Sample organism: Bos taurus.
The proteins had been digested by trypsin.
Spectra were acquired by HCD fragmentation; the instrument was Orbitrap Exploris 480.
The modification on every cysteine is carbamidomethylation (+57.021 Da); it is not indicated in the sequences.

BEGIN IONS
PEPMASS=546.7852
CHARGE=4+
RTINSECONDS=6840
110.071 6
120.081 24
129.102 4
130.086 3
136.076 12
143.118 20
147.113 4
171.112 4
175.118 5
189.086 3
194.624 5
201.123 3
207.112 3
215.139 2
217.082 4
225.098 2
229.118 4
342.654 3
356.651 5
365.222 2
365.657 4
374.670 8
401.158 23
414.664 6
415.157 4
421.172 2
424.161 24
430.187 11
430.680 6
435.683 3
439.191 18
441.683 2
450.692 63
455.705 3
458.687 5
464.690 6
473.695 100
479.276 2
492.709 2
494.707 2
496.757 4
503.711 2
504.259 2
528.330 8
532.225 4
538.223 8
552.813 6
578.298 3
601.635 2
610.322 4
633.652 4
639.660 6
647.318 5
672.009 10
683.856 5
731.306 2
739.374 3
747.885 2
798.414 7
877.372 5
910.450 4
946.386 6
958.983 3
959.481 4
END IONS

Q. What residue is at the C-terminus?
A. Arginine [R].

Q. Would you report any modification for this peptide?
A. Nope.

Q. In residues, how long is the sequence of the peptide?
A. The peptide has 19 residues.

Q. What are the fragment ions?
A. 110.071 imm H, 120.081 imm F, 130.086 y3+++, 143.118 a2, 171.112 b2, 175.118 y1, 194.624 y3++, 365.222 b4, 479.276 y8++, 504.259 y17++++, 552.813 y9++, 578.298 y14+++, 610.322 y10++, 639.660 y16+++, 672.009 y17+++, 683.856 y11++, 739.374 y12-NH3++, 747.885 y12++, 798.414 y13++, 910.450 y15++, 958.983 y16++, 959.481 y16++ isotope

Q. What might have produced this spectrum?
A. GLPPSHTQFDFVELLDGRR (99%)